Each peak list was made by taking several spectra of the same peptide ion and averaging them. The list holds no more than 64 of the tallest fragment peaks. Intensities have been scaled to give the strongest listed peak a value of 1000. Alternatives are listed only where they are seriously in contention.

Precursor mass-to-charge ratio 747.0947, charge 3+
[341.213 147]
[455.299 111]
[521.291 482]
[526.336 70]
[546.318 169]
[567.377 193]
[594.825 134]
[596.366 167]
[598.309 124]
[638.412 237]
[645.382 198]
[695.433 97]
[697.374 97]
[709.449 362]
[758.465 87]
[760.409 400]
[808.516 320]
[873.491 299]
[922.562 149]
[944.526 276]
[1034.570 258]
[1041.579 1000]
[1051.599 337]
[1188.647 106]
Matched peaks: y5 546.318 | y6 645.382 | y7 760.409 | y8 873.491 | y9 944.526 | y10 1041.579 | y10^2+ 521.291 | y11 1188.647 | y11^2+ 594.825 | b6 567.377 | b7 638.412 | b8 709.449 | b9 808.516 | b10 922.562 | b11 1051.599 | b11-NH3 1034.570 | GLAV internal 341.213
Peptide: LGLAVLAAVNEFPALDVTALNK, probability 0.99
Mods: none
Molecular formula: C103H171N25O30
Intensity explained: 87%
Bonds covered: 12 of 21
Order not fixed by the main ion series: L1-L6, T18-K22

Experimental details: Source organism: Zea mays. MS/MS fragmentation: CID.